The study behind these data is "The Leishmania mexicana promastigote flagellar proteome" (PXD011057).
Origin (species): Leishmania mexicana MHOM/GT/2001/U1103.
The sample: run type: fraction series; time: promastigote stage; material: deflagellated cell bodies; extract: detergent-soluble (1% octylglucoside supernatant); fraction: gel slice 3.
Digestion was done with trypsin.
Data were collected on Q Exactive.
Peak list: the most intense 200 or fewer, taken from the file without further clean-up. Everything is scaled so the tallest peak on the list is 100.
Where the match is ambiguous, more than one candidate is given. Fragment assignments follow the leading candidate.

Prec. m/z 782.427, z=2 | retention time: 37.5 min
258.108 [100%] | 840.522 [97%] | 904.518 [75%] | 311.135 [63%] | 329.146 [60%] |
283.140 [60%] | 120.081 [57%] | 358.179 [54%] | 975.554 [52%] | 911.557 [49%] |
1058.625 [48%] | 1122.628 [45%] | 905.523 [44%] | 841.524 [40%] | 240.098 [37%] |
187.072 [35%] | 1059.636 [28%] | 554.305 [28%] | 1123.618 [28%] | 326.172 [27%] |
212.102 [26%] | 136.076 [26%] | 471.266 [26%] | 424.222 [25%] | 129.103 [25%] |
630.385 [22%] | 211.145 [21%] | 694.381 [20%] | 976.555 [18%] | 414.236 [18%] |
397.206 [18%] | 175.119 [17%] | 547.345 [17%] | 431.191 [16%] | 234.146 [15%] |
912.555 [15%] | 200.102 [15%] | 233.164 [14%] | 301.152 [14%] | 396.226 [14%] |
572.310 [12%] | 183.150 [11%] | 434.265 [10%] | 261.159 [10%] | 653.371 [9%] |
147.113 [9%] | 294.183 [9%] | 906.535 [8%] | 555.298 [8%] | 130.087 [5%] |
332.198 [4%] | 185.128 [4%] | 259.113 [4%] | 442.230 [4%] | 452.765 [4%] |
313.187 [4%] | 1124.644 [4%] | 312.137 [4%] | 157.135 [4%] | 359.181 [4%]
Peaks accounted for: y(1) +K = 147.113; y(2) +S = 234.146; y(4) +TV = 434.265; y(5) +L = 547.345; y(6) +M[Oxidation] = 694.381; y(8) +PI = 904.518; y(8)++ = 452.765; y(9) +A = 975.554; y(10) +F = 1122.628; b(2) +EG = 187.072; b(3) +A = 258.108; b(4) +A = 329.146; b(5) +L = 442.230; y(1)-H2O = 129.103; y(1)-NH3 = 130.087; y(6)-CH4SO = 630.385; y(8)-CH4SO = 840.522; y(9)-CH4SO = 911.557; y(10)-CH4SO = 1058.625; b(3)-H2O = 240.098; b(4)-H2O = 311.135; b(5)-H2O = 424.222; a(4) = 301.152; a(5) = 414.236; int AL-CO = 157.135; int PI-CO = 183.150; int AL = 185.128; int GAA = 200.102; int PI = 211.145; int LF-CO = 233.164; int LF = 261.159; int GAAL = 313.187; int ALF = 332.198; int PIM[Oxidation] = 358.179; int PIM[Oxidation]L = 471.266; int PIM[Oxidation]LT = 572.310; imm F = 120.081; b(3) iso1 = 259.113; b(4)-H2O iso1 = 312.137; int PIM[Oxidation] iso1 = 359.181; y(8)-CH4SO iso1 = 841.524; y(8) iso1 = 905.523; y(9)-CH4SO iso1 = 912.555; y(9) iso1 = 976.555; y(10)-CH4SO iso1 = 1059.636
Suggested sequence: EGAALFAPIM[Oxidation]LTVSK (firm, 99%)
Modified residues: oxidation on M10 | Calculated monoisotopic mass: 1562.8378 Da | Share of listed intensity explained: 81% | Backbone bonds with an ion: 11 of 14 | Observed mass: 1562.839 Da | Order taken from the database: E1-G2, P8-I9, T12-V13